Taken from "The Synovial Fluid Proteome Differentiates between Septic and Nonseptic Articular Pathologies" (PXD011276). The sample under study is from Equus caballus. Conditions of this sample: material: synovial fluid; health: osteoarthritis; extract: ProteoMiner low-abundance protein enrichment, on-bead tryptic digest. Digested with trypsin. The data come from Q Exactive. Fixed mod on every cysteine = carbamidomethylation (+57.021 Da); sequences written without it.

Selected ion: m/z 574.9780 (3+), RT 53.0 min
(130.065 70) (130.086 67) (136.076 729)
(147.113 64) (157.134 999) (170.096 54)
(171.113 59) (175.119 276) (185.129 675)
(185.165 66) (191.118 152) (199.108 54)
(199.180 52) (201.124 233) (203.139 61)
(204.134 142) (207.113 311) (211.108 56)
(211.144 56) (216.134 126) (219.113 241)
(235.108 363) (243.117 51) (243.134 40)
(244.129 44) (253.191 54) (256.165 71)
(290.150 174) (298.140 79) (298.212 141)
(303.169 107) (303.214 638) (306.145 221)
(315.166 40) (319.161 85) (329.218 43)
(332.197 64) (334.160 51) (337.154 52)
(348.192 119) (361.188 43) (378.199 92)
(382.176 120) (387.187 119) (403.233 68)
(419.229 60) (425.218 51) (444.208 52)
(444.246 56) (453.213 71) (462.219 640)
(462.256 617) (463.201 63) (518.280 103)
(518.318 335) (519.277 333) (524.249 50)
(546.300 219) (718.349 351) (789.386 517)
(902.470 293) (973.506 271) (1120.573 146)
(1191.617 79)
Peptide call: ALLAYAFALAGDQDKR
Conf.: near certain
PTMs: none
Molecular formula: C78H123N21O23
Share of listed intensity explained: 64%
Cleavages seen: 11 of 15
Organism: Equus caballus
Observed mass: 1721.912 Da
Order not shown by the fragments: A1-L2, A4-Y5, G11-D12, Q13-D14
Fragment assignments:
(130.065 70)[?] (130.086 67)[?] (136.076 729)[immonium Y]
(147.113 64)[?] (157.134 999)[a2] (170.096 54)[?]
(171.113 59)[?] (175.119 276)[y1] (185.129 675)[b2]
(185.165 66)[?] (191.118 152)[int(AF-CO)] (199.108 54)[?]
(199.180 52)[?] (201.124 233)[?] (203.139 61)[?]
(204.134 142)[?] (207.113 311)[int(AY-CO)] (211.108 56)[?]
(211.144 56)[?] (216.134 126)[int(DK-CO)] (219.113 241)[int(AF)]
(235.108 363)[int(AY)] (243.117 51)[?] (243.134 40)[?]
(244.129 44)[int(DK)] (253.191 54)[?] (256.165 71)[int(ALA)]
(290.150 174)[int(AFA)] (298.140 79)[?] (298.212 141)[b3]
(303.169 107)[?] (303.214 638)[y2] (306.145 221)[int(AYA)]
(315.166 40)[?] (319.161 85)[?] (329.218 43)[?]
(332.197 64)[int(FAL)] (334.160 51)[?] (337.154 52)[?]
(348.192 119)[int(LAY)] (361.188 43)[?] (378.199 92)[?]
(382.176 120)[int(YAF)] (387.187 119)[?] (403.233 68)[int(AFAL)]
(419.229 60)[int(LAYA)] (425.218 51)[?] (444.208 52)[?]
(444.246 56)[?] (453.213 71)[int(AYAF)] (462.219 640)[?]
(462.256 617)[?] (463.201 63)[?] (518.280 103)[?]
(518.318 335)[?] (519.277 333)[?] (524.249 50)[?]
(546.300 219)[y4] (718.349 351)[y6] (789.386 517)[y7]
(902.470 293)[y8] (973.506 271)[y9] (1120.573 146)[y10]
(1191.617 79)[y11]